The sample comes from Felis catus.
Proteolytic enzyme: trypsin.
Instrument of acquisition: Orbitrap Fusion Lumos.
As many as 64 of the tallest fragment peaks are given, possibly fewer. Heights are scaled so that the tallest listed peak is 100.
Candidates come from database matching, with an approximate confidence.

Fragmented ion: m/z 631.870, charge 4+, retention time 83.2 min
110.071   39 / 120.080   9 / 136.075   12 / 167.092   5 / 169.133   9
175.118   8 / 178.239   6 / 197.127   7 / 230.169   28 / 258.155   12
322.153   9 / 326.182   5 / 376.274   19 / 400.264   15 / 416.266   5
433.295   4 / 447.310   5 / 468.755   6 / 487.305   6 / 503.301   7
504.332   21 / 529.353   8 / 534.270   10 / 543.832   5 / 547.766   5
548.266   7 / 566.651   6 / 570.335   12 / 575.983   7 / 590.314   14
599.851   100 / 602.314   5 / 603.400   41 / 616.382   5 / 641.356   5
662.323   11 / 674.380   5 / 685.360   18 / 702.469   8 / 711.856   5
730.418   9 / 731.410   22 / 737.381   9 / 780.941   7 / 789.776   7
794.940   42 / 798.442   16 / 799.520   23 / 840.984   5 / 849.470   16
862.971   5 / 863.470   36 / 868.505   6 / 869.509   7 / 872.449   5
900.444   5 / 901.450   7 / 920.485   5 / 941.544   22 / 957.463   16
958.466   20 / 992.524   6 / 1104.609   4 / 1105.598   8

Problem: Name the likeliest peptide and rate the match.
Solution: (+229.16)-SSVLDLEEK(+229.16)EHPVVQK(+229.16), 99%

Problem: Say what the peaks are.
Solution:
imm(H): 110.071
whole tag: 230.169
y1: 376.274
y5^2+: 400.264
y2-NH3: 487.305
b3: 503.301
y2: 504.332
b11^3+: 575.983
y3: 603.400
b4: 616.382
b13^3+: 641.356
b14^3+: 674.380
y4: 702.469
b9^2+: 730.418
b5: 731.410
b10^2+: 794.940
y5: 799.520
y10^2+: 840.984
b11^2+: 863.470

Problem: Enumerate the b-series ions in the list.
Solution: b3, b4, b5, b9, b10, b11, b13 and b14.

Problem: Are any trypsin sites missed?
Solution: missed=1; after K9.